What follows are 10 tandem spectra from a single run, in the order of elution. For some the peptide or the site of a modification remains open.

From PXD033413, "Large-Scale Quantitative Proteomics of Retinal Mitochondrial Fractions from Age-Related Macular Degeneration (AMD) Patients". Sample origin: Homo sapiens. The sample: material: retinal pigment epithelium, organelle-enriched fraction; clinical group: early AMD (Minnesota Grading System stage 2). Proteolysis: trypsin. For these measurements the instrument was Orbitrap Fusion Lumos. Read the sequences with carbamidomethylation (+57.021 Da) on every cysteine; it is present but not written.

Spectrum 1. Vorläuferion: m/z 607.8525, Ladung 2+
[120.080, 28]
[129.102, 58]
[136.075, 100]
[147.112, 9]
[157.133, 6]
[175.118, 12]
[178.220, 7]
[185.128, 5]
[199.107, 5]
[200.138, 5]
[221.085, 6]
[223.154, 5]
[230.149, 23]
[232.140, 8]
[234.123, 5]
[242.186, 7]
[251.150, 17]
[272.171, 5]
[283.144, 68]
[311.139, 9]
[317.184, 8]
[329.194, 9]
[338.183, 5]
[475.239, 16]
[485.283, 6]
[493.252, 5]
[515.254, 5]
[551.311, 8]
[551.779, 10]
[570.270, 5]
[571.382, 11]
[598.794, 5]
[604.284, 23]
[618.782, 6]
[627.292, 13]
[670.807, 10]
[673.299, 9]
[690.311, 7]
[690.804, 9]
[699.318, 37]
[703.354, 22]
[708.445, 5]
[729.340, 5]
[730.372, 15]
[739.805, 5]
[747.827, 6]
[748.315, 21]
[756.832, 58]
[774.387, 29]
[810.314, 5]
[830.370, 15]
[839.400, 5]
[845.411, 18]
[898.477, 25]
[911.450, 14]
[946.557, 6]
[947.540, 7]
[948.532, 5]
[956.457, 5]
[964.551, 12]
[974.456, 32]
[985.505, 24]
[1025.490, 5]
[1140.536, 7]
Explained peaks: {"y1-H2O": 129.102, "y1": 147.112, "a2": 223.154, "y2-H2O": 242.186, "b2": 251.150, "y9^2": 551.311, "y5": 571.382, "b5-NH3": 627.292, "y6": 708.445, "y8": 964.551}
Likeliest peptide: LHQQHPLTLK
P(correct): 90%
Also possible: none
PTMs: none
Cleavages seen: 5 of 9
Species: Homo sapiens
Residues the ladder does not order: P6-L9

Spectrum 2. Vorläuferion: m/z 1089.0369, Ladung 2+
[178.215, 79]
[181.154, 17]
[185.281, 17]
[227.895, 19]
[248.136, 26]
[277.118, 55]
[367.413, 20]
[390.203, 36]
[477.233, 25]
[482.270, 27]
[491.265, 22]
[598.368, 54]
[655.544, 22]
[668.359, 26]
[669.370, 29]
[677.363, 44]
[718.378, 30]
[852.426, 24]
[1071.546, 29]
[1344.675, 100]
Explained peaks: {"b2": 277.118, "b3": 390.203, "y4": 477.233, "y6": 718.378, "y12": 1344.675}
Likeliest peptide: EFLVSEQPVNQSTQISENK
P(correct): 90%
Also possible: none
PTMs: none
Cleavages seen: 5 of 18
Species: Homo sapiens
Residues the ladder does not order: E1-F2, V4-Q7, P8-T13, Q14-I15, S16-K19

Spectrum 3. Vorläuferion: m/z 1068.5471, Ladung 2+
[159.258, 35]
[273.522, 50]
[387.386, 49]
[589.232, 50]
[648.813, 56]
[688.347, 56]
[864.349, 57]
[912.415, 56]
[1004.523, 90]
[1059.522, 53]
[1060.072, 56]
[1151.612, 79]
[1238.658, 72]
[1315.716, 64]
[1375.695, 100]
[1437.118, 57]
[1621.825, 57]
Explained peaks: {"y10": 1151.612, "y11": 1238.658, "y12": 1375.695, "y14": 1621.825}
Likeliest peptide: ENASIFVHSPHALMLQDVK
P(correct): 60%
Also possible: none of these (confidence 40%)

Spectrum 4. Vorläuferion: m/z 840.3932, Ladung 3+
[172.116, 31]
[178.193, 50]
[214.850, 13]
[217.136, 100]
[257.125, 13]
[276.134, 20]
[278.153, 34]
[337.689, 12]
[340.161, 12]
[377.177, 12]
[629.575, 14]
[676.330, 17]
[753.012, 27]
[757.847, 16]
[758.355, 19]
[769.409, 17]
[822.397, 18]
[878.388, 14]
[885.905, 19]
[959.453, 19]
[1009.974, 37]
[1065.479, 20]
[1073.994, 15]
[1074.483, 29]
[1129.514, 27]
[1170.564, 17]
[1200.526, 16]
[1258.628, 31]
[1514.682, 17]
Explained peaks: {"a2": 217.136, "int. QQ": 257.125, "int. FQ": 276.134, "y2": 278.153, "y11^2": 676.330, "y12^2": 757.847, "y12^2+i": 758.355, "y14^2": 885.905, "y15^2": 959.453, "y16^2": 1009.974, "y17-NH3^2": 1065.479, "y17^2": 1073.994, "y18-NH3^2": 1129.514, "y12": 1514.682}
Likeliest peptide: MIQQTFQQYASLREEECVMK
P(correct): 90%
Also possible: none
PTMs: only the fixed ones
Cleavages seen: 7 of 19
Species: Homo sapiens
Residues the ladder does not order: M1-Q3, A10-V18, M19-K20

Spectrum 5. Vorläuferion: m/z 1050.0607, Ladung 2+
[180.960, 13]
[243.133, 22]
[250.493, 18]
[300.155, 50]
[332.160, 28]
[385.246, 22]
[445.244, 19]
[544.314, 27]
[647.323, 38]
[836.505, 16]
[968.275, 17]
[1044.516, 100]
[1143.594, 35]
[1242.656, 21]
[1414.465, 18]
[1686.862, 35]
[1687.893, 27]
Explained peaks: {"b2": 243.133, "b3": 300.155, "int. PAY": 332.160, "int. IPAY": 445.244, "int. PAYIV": 544.314, "y5": 647.323, "y9": 1044.516, "y10": 1143.594, "y11": 1242.656, "y15": 1686.862}
Likeliest peptide: LEGIPAYIVVPQTAPDCKK
P(correct): 90%
Also possible: none
PTMs: only the fixed ones
Cleavages seen: 7 of 18
Species: Homo sapiens
Residues the ladder does not order: L1-E2, P5-I8, P11-A14, P15-K19

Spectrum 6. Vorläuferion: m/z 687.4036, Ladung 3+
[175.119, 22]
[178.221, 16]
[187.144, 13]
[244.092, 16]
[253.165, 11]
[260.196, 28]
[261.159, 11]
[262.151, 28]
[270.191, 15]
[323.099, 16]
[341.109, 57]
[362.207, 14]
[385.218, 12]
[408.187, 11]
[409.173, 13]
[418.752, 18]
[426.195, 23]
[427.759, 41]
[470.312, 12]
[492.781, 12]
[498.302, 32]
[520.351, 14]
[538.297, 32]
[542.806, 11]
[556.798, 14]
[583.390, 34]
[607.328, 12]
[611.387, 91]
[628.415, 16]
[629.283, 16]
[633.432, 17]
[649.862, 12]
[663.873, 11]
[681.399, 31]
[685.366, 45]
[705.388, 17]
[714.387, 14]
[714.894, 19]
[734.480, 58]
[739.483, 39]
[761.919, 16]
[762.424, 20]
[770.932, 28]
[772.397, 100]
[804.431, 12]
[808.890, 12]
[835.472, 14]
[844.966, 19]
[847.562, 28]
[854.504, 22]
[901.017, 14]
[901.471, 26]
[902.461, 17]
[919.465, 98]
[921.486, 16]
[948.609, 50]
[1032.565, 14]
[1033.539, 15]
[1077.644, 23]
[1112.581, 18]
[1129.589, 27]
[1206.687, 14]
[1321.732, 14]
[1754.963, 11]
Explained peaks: {"y3^2": 187.144, "b2-NH3": 253.165, "y2": 260.196, "int. LF": 261.159, "b2": 270.191, "int. TLF": 362.207, "b3": 385.218, "b7-H2O^2": 418.752, "b7^2": 427.759, "b4": 498.302, "y4": 520.351, "b9^2": 556.798, "a5": 583.390, "b10^2": 607.328, "b5": 611.387, "y5": 633.432, "b11^2": 663.873, "precursor-H2O^3": 681.399, "b12-H2O^2": 705.388, "b12^2": 714.387, "b12^2+i": 714.894, "y6": 734.480, "b6": 739.483, "b13-H2O^2": 761.919, "b13-NH3^2": 762.424, "b13^2": 770.932, "b14-H2O^2": 835.472, "y7": 847.562, "b7": 854.504, "b15^2": 901.017, "y8": 948.609, "y9": 1077.644, "b9": 1112.581, "y10": 1206.687, "y11": 1321.732}
Likeliest peptide: IRDILKDEETLTLFLIK
P(correct): 99%
Also possible: none
PTMs: none
Cleavages seen: 14 of 16
Species: Homo sapiens
Residues the ladder does not order: I1-R2, I16-K17

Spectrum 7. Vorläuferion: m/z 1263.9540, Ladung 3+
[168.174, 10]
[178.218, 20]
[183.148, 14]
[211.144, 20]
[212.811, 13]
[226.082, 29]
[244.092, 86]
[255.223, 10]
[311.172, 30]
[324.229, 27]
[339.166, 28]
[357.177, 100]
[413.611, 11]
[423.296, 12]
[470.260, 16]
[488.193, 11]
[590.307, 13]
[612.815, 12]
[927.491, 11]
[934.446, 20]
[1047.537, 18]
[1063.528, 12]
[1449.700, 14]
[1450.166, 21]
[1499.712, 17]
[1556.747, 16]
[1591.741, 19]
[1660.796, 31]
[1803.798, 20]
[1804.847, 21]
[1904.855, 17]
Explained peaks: {"int. IP-CO": 183.148, "int. IP": 211.144, "b2-H2O": 226.082, "b2": 244.092, "int. IIP": 324.229, "b3-H2O": 339.166, "b3": 357.177, "int. PLLV": 423.296, "b4": 470.260, "y5": 590.307, "y8": 934.446, "y9": 1047.537, "y14": 1591.741, "y30^2": 1660.796, "y16": 1803.798, "y17": 1904.855}
Likeliest peptide: ENIIPLLVTSNSDQFLTTPDGDEKDITQDNSELK
P(correct): 90%
Also possible: none
PTMs: none
Cleavages seen: 9 of 33
Species: Homo sapiens
Residues the ladder does not order: E1-N2, P5-T17, P19-D20, G21-D25, T27-D29, N30-K34

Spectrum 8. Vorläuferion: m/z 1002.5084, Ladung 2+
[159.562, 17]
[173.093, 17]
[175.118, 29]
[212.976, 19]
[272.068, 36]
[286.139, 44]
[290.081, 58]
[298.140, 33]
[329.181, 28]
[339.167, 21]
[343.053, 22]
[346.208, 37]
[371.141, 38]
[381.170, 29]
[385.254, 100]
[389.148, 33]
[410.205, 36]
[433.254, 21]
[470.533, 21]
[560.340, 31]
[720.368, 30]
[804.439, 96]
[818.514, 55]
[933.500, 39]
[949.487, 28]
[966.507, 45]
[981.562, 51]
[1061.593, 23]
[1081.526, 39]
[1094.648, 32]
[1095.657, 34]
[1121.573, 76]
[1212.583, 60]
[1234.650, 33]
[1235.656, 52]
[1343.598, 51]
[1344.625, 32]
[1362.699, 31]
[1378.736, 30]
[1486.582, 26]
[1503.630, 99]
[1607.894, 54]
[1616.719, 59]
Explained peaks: {"b3": 286.139, "y3-NH3": 329.181, "y3": 346.208, "y5": 560.340, "y8": 933.500, "y10": 1121.573, "y11": 1234.650, "y12": 1362.699}
Likeliest peptide: VGELNEQLGMLMETIQAK
P(correct): 90%
Also possible: none
PTMs: none
Cleavages seen: 7 of 17
Species: Homo sapiens
Residues the ladder does not order: V1-E3, L4-E6, G9-M10, L11-E13, T14-I15, Q16-K18

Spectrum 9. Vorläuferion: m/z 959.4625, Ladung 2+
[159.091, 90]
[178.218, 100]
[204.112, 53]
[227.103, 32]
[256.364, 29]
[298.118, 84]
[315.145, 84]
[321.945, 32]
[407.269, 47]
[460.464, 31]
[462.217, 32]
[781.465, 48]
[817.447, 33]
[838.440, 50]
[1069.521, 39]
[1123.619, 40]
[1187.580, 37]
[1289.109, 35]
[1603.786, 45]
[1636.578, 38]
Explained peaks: {"immonium W": 159.091, "b2-NH3": 298.118, "b2": 315.145, "y3": 407.269, "b3": 462.217, "y7": 781.465, "y11": 1123.619, "y15": 1603.786}
Likeliest peptide: WQFMSDGADVGFGIFLK
P(correct): 90%
Also possible: none
PTMs: none
Cleavages seen: 5 of 16
Species: Homo sapiens
Residues the ladder does not order: W1-Q2, M4-D6, G7-V10, G11-I14, F15-K17

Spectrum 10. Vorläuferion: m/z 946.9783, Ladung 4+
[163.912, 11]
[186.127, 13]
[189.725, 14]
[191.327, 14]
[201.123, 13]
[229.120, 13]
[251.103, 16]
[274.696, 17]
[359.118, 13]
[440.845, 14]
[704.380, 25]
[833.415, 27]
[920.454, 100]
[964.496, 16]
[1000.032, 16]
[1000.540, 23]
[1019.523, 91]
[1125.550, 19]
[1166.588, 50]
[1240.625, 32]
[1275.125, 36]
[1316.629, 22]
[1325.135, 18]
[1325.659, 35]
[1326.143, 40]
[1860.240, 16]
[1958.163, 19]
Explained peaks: {"int. TV": 201.123, "a2": 251.103, "y6": 704.380, "y7": 833.415, "y8": 920.454, "b17^2": 1000.032, "b17^2+i": 1000.540, "y9": 1019.523, "b9": 1125.550, "b20^2": 1166.588, "b22-NH3^2": 1275.125}
Likeliest peptide: DYYTLVDRVPTLLQHLASMDFSTVVSEEDLVTK
P(correct): 60%
Also possible: none of these (confidence 40%)